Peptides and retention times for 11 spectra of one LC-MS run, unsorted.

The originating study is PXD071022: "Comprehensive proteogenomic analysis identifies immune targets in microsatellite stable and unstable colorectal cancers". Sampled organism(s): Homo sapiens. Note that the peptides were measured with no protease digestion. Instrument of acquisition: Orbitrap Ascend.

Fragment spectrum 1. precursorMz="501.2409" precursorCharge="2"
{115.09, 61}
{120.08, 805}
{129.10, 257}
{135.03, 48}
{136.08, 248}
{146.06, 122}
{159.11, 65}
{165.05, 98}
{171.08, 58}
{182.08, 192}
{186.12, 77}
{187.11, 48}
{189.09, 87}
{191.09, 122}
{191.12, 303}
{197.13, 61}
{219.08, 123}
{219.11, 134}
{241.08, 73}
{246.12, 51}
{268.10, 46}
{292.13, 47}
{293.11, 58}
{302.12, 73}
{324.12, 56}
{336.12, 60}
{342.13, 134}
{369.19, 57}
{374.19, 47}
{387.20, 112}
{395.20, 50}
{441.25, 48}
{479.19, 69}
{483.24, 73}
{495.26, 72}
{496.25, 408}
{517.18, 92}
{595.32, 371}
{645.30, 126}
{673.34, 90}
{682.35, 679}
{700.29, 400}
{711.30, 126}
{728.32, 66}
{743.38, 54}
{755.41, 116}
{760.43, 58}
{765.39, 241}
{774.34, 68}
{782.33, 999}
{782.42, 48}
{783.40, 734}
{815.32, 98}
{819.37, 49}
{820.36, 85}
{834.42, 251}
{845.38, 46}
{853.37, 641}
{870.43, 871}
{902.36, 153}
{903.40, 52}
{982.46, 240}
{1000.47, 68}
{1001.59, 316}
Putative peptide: MSTSVTRGY (0.99)
Fragment matches: imm(Y) at 136.08 | y1 at 182.08 | a2 at 191.09 | b2 at 219.08 | a3 at 292.13 | b3-H2O at 302.12 | y3 at 395.20 | y4 at 496.25 | y5 at 595.32 | y6 at 682.35 | y7-H2O at 765.39 | y7 at 783.40 | y8 at 870.43
RT (min): 36.9

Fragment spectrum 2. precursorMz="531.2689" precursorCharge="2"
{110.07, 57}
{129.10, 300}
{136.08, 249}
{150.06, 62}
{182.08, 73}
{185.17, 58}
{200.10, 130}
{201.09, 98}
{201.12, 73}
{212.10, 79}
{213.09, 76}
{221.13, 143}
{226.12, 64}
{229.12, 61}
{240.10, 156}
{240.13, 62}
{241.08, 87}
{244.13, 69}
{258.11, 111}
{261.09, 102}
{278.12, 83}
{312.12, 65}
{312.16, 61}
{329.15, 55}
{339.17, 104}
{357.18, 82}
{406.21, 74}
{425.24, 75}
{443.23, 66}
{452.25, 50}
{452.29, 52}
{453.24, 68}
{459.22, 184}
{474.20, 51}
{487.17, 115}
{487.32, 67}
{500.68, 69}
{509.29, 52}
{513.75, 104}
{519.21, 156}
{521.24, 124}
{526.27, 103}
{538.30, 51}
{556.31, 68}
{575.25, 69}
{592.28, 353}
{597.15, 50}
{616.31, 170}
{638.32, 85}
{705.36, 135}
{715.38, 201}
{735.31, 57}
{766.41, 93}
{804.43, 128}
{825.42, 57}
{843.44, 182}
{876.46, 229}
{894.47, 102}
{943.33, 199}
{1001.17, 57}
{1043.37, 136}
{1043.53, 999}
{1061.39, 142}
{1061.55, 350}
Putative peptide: QEVIADKQM (0.99)
Fragment matches: y1 at 150.06 | b2-H2O at 240.10 | b2-NH3 at 241.08 | b2 at 258.11 | y2-NH3 at 261.09 | y2 at 278.12 | b3-H2O at 339.17 | b3 at 357.18 | y3 at 406.21 | internal ADKQ at 443.23 | b4-H2O at 452.25 | b4-NH3 at 453.24 | y4 at 521.24 | y5-NH3 at 575.25 | y5 at 592.28 | b6-H2O at 638.32 | y6 at 705.36 | b7-H2O at 766.41 | y7 at 804.43 | b8-H2O at 894.47
RT (min): 36.6

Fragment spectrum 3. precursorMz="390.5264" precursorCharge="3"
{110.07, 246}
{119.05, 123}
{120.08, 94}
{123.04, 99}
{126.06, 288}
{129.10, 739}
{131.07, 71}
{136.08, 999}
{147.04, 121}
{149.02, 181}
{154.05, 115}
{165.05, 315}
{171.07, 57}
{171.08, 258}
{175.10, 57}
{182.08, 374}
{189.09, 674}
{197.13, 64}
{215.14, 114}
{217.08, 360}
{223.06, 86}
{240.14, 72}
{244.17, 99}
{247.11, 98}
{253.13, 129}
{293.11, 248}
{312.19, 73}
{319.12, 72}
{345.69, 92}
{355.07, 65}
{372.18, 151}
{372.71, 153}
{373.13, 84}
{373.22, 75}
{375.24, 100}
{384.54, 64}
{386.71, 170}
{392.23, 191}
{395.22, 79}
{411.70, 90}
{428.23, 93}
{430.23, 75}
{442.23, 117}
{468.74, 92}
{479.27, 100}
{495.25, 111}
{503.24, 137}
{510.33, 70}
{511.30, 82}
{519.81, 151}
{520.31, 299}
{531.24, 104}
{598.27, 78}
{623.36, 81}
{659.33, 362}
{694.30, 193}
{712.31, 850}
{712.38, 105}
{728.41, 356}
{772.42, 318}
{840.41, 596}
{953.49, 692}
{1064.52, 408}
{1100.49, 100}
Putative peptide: SELKNRMEY (0.99)
Fragment matches: imm(Y) at 136.08 | y1 at 182.08 | a2 at 189.09 | b2 at 217.08 | y2-H2O at 293.11 | y6-H2O++ at 411.70 | b7++ at 430.23 | internal NRME at 531.24 | y4 at 598.27 | y5-H2O at 694.30 | y5 at 712.31 | b6 at 728.41 | y6 at 840.41 | y7 at 953.49 | y8-H2O at 1064.52
RT (min): 36.2

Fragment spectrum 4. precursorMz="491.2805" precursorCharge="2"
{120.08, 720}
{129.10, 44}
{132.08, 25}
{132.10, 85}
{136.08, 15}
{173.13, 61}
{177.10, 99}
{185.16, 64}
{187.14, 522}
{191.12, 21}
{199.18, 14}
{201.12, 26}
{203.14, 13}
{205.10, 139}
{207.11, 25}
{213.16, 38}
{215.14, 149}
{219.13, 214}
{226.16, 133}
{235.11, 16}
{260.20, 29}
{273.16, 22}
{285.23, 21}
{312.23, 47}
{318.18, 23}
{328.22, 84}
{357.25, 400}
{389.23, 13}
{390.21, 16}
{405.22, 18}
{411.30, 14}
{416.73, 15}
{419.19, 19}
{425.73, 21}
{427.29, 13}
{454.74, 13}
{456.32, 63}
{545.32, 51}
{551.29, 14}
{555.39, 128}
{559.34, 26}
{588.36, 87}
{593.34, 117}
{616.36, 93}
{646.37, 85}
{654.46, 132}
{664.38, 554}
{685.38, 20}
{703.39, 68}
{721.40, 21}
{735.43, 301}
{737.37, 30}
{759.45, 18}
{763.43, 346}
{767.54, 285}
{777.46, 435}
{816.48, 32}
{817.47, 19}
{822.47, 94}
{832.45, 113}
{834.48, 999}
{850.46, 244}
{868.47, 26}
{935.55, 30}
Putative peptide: FGLARAFSL (0.99)
Fragment matches: imm(F) at 120.08 | y1 at 132.10 | a2 at 177.10 | y2-H2O at 201.12 | b2 at 205.10 | internal FS-CO at 207.11 | y2 at 219.13 | internal FS at 235.11 | b5++ at 273.16 | b3 at 318.18 | y7++ at 389.23 | b8-H2O++ at 416.73 | b8++ at 425.73 | b5 at 545.32 | a6 at 588.36 | y5 at 593.34 | b6 at 616.36 | y6-H2O at 646.37 | y6 at 664.38 | a7 at 735.43 | y7-H2O at 759.45 | b7 at 763.43 | y7 at 777.46 | y8-H2O at 816.48 | a8 at 822.47 | b8-H2O at 832.45 | y8 at 834.48 | b8 at 850.46
RT (min): 103.0

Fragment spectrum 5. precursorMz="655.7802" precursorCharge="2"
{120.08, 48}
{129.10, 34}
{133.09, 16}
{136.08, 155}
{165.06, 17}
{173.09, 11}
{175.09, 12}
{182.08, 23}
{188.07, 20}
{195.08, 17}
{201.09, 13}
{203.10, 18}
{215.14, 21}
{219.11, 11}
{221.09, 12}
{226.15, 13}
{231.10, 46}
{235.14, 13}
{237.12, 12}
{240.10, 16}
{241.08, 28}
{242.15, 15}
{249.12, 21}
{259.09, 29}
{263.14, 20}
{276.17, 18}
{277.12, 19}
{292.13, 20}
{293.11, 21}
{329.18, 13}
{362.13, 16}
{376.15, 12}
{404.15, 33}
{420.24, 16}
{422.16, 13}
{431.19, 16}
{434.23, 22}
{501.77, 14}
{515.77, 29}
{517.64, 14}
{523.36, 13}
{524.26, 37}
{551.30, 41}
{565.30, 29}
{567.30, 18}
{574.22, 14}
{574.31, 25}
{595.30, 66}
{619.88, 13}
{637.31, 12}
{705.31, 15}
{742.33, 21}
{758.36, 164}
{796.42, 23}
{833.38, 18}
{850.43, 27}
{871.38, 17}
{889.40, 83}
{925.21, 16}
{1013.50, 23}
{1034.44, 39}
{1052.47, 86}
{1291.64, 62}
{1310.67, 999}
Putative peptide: EEYMYAYRW (0.99)
Fragment matches: imm(Y) at 136.08 | a2 at 231.10 | b2-H2O at 241.08 | b2 at 259.09 | b3-H2O at 404.15 | b3 at 422.16 | y3 at 524.26 | y4 at 595.30 | y5 at 758.36 | y6 at 889.40 | y7 at 1052.47
RT (min): 90.7

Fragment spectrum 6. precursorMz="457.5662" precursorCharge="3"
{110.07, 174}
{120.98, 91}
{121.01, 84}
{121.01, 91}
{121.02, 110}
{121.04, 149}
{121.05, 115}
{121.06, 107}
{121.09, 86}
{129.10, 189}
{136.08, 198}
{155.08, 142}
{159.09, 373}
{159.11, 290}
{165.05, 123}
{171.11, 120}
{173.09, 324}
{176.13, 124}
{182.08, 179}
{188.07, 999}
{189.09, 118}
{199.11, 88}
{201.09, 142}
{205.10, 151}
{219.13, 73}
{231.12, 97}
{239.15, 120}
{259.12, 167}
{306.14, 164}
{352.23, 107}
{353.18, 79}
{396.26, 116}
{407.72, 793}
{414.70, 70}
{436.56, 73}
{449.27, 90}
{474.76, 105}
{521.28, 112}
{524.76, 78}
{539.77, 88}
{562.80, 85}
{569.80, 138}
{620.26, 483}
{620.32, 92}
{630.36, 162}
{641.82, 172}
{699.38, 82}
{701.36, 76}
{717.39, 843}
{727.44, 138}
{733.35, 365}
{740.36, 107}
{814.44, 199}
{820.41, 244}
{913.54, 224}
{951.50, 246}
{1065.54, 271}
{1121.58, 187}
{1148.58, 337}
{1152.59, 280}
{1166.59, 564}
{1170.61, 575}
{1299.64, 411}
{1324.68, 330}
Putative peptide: AEESRKHINTW (0.99)
Fragment matches: imm(H) at 110.07 | imm(W) at 159.09 | a2 at 173.09 | b2 at 201.09 | y1 at 205.10 | y2 at 306.14 | y8++ at 521.28 | b9-NH3++ at 524.76 | b6 at 701.36 | b7-H2O at 820.41 | b8 at 951.50 | b9 at 1065.54 | b10-H2O at 1148.58 | y9-H2O at 1152.59 | b10 at 1166.59 | y9 at 1170.61 | y10 at 1299.64
RT (min): 28.5

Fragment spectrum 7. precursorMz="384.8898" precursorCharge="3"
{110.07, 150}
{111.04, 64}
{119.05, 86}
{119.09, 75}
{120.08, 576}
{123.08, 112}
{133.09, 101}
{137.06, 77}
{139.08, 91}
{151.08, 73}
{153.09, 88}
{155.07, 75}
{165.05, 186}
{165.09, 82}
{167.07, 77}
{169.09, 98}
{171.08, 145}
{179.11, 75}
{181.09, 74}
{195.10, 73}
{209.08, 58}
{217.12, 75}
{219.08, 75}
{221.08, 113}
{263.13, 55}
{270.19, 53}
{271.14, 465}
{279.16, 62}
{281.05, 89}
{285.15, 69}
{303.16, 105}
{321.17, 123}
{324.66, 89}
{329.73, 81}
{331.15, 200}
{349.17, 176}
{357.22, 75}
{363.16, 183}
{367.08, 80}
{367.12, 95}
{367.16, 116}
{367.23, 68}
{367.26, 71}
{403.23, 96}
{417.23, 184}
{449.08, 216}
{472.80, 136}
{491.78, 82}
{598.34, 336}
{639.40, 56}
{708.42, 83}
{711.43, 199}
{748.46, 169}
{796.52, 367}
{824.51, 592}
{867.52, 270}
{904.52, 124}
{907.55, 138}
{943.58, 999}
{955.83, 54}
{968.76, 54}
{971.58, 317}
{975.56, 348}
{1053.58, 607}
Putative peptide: VADRRLLFY (0.99)
Fragment matches: imm(F) at 120.08 | y7++ at 491.78 | b5 at 598.34 | b6 at 711.43 | a7 at 796.52 | b7 at 824.51 | y6 at 867.52 | a8 at 943.58 | b8 at 971.58 | y8 at 1053.58
RT (min): 74.4

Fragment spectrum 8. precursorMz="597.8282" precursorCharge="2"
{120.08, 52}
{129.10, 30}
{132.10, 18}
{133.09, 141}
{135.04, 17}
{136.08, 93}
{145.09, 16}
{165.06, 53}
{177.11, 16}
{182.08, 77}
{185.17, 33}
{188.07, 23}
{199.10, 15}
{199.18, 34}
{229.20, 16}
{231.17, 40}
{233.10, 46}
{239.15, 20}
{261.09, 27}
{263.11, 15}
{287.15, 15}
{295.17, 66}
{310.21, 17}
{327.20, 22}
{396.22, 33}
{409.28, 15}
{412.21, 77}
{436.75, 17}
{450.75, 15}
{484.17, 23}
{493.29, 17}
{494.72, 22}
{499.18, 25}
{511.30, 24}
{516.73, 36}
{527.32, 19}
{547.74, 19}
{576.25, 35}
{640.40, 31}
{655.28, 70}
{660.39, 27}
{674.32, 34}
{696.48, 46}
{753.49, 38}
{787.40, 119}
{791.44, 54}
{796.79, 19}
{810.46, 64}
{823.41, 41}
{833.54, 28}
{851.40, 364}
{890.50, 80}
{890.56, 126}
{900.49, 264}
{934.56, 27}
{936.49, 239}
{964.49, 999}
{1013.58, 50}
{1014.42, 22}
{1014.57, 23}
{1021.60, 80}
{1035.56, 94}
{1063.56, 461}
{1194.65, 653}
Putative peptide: [+42.0106]-MMGHRPVLVL (0.99)
Fragment matches: y1 at 132.10 | y2 at 231.17 | internal PVL at 310.21 | internal PVLV at 409.28 | b4 at 499.18 | y9++ at 511.30 | b5 at 655.28 | y6 at 696.48 | a7 at 823.41 | y7 at 833.54 | b7 at 851.40 | y8 at 890.56 | a8 at 936.49 | b8 at 964.49 | y9 at 1021.60 | a9 at 1035.56 | b9 at 1063.56 | precursor at 1194.65
RT (min): 100.5

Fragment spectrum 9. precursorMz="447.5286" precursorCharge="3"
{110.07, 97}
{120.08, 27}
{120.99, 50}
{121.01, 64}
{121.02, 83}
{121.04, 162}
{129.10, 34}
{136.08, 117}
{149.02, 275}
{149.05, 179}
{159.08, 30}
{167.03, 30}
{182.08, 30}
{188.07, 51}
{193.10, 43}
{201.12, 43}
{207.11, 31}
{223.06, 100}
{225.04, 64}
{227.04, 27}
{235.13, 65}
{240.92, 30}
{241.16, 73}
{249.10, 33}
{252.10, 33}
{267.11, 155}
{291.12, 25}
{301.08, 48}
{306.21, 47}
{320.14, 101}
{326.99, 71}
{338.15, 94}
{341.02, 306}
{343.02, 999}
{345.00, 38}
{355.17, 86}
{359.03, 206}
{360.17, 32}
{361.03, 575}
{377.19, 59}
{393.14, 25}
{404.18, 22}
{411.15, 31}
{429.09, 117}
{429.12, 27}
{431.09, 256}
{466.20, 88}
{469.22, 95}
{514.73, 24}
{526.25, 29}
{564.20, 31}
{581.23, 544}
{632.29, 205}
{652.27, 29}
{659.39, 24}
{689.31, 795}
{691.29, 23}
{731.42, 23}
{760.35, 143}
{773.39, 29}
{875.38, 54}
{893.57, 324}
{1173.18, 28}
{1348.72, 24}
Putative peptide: HEAQDAGYRMY (0.99)
Fragment matches: imm(H) at 110.07 | imm(Y) at 136.08 | y1 at 182.08 | b2-H2O at 249.10 | b2 at 267.11 | b5++ at 291.12 | b3-H2O at 320.14 | b3 at 338.15 | internal GYR at 377.19 | b4 at 466.20 | y3 at 469.22 | b9++ at 514.73 | b5-NH3 at 564.20 | b5 at 581.23 | y4 at 632.29 | b6 at 652.27 | y5 at 689.31 | b7-H2O at 691.29 | y6 at 760.35 | y7 at 875.38
RT (min): 40.2

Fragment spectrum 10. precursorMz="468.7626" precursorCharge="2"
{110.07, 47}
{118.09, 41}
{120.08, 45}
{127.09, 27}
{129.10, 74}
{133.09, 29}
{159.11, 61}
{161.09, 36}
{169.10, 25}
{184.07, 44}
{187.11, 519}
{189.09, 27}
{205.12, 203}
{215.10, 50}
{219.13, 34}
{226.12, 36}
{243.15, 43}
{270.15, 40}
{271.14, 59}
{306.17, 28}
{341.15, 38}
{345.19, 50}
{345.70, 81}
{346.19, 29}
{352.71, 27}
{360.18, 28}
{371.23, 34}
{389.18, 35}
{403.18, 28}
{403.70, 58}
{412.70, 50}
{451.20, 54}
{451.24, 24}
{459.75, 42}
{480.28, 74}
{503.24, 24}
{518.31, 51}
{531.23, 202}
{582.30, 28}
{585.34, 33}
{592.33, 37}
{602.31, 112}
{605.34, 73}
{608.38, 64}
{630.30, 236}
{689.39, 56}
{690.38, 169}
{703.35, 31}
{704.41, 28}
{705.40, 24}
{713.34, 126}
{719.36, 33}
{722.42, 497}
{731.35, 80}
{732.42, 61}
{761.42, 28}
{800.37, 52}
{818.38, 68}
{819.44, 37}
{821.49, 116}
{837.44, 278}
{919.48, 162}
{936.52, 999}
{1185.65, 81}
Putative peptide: DVNKKFSV (0.99)
Fragment matches: y1 at 118.09 | imm(F) at 120.08 | a2 at 187.11 | y2 at 205.12 | b2 at 215.10 | y6-H2O++ at 352.71 | precursor-H2O++ at 459.75 | y4 at 480.28 | internal NKKF at 518.31 | b5 at 585.34 | y5 at 608.38 | y6-H2O at 704.41 | y6-NH3 at 705.40 | y6 at 722.42 | b7 at 819.44 | y7 at 821.49 | precursor at 936.52
RT (min): 38.2

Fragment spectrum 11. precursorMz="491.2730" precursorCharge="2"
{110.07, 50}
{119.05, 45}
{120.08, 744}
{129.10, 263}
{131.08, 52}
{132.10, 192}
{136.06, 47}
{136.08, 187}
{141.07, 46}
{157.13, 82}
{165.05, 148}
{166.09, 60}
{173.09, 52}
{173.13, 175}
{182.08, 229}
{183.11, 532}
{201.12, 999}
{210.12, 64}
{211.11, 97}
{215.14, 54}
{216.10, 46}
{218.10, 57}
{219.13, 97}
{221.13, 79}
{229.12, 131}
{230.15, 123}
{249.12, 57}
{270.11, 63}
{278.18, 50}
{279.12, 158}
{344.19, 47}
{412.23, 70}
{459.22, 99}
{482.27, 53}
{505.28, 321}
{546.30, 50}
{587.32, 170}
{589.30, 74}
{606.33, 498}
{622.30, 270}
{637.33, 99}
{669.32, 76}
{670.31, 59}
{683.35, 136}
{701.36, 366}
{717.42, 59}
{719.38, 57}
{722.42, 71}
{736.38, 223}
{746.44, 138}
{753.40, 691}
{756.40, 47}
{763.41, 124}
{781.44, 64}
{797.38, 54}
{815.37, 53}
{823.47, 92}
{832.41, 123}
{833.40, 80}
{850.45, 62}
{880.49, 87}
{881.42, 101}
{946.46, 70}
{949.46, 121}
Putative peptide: TGTVRTFSL (0.98)
Fragment matches: imm(F) at 120.08 | a2 at 131.08 | y1 at 132.10 | b2-H2O at 141.07 | y2-H2O at 201.12 | y2 at 219.13 | precursor-H2O++ at 482.27 | y5-NH3 at 606.33 | y6 at 722.42 | b7 at 763.41 | y7 at 823.47 | b8 at 850.45 | y8 at 880.49
RT (min): 69.0